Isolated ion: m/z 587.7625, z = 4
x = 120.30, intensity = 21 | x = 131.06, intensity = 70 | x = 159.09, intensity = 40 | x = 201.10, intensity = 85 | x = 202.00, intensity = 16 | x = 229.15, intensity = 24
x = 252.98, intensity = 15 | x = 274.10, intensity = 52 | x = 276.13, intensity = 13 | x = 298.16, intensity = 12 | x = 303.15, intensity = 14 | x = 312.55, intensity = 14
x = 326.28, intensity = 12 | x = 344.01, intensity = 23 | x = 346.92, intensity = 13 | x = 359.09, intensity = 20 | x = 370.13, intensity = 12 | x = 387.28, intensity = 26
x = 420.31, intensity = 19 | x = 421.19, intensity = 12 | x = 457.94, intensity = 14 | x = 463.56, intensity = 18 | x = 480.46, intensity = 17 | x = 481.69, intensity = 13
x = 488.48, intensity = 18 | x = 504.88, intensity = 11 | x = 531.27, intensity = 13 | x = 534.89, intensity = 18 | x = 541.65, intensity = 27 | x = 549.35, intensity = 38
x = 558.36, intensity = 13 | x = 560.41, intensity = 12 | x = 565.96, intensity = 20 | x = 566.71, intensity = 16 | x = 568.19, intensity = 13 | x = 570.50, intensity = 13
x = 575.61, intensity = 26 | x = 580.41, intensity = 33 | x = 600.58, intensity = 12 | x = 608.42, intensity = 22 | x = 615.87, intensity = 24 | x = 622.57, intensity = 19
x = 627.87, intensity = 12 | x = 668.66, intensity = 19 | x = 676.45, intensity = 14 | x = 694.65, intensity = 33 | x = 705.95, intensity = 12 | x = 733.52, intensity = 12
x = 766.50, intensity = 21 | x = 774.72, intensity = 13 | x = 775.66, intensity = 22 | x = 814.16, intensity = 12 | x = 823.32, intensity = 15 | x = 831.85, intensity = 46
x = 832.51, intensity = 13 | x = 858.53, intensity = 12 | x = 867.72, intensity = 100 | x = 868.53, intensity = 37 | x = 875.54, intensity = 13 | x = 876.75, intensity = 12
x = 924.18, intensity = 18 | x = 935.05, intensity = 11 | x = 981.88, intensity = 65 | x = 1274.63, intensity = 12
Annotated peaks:
- y2, 276.13
- y4, 560.41
- y7, 875.54
- y9 2+, 580.41
- y10, 1274.63
- y11 2+, 694.65
- y11 3+, 463.56
- y12 2+, 774.72
- y13 2+, 831.85
- y14 2+, 867.72
- y15 2+, 924.18
- y16 2+, 981.88
- b2, 159.09
- b3, 274.10
- b4, 387.28
- a2, 131.06
- y14-H2O 2+ or y7-NH3, 858.53
- imm F, 120.30
Candidates, best first:
* SADIDIADC[+57.0215]LDHFAEDFHTR: secure, 99%
PTMs: carbamidomethylation on C9
Calculated mass: 2347.0175 Da
Matched intensity: 41%
Backbone bonds with an ion: 13 of 19
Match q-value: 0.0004
Neutral mass: 2347.021 Da

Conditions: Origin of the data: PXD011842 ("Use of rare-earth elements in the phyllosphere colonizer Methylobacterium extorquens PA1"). The sample is from Methylorubrum extorquens PA1. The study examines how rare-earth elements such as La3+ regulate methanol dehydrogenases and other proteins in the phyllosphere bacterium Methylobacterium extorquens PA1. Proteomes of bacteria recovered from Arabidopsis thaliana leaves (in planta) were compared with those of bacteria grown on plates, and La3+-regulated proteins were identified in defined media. Sample details: strain: PA1; material: bacterial cells. Digestion enzyme: trypsin. The instrument was Orbitrap Fusion, and the fragmentation method was HCD. The fragment scans are low resolution (about ±0.5 m/z).